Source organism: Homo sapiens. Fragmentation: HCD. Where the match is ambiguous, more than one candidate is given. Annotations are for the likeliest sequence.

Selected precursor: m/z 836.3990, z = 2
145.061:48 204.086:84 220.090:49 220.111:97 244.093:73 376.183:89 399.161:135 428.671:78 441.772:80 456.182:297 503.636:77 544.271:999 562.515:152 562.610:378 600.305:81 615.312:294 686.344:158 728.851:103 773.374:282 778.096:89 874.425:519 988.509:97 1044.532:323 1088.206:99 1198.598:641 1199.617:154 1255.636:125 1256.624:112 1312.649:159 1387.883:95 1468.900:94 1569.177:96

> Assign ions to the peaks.
376.183 -> y4, 544.271 -> y6, 615.312 -> y7, 686.344 -> y8, 773.374 -> y9, 874.425 -> y10, 1044.532 -> y12, 1198.598 -> y14, 1255.636 -> y15, 1312.649 -> y16, 728.851 -> y18²⁺, 145.061 -> b2, 399.161 -> b6-H2O, 456.182 -> b7-H2O

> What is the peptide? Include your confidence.
SGAGSGGPGGLTSAAPAGGDK
P(correct): 0.99

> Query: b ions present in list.
b2.

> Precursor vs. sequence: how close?
That is an error of -1.5 ppm, since the calculated m/z is 836.4003.

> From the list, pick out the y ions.
y4, y6, y7, y8, y9, y10, y12, y14, y15, y16 and y18.

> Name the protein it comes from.
Y-box-binding protein 1 (YBX1, P67809), residues 32 to 52.